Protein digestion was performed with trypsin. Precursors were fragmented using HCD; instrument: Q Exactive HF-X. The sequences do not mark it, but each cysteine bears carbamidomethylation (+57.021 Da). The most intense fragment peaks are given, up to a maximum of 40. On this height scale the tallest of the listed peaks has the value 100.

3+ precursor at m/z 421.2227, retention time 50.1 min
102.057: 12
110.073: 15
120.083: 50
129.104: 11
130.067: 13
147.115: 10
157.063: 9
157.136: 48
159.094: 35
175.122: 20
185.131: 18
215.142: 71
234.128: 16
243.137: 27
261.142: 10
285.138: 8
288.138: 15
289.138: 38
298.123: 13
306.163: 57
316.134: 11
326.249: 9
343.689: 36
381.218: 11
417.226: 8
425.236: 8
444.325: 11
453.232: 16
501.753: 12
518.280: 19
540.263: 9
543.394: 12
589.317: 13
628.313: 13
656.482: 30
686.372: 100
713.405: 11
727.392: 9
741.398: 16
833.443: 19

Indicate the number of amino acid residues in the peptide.
Number of residues: 10.

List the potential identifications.
LEWFPAHFSK
Probability correct: 0.99

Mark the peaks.
immonium E 102.057
immonium H 110.073
immonium F 120.083
y1-H2O 129.104
y1 147.115
immonium W 159.094
a2 215.142
b2 243.137
internal HF 285.138
internal EW-CO 288.138
internal EW-H2O 298.123
internal EW 316.134
y6++ 343.689
y3 381.218
y7++ 417.226
internal FPAH 453.232
y8-NH3++ 501.753
y4 518.280
internal PAHFS 540.263
y5 589.317
y6 686.372
y7 833.443

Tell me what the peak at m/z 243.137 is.
Ion: b2. m/z: 243.137. Corresponds to the first 2 residues (LE), charge 1+.

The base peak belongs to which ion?
Assignment for m/z 686.372: y6, i.e. the last 6 residues (PAHFSK), charge 1+.

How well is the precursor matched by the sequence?
Since the calculated m/z is 421.2170, the error works out to +13.6 ppm.

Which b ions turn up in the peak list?
b2.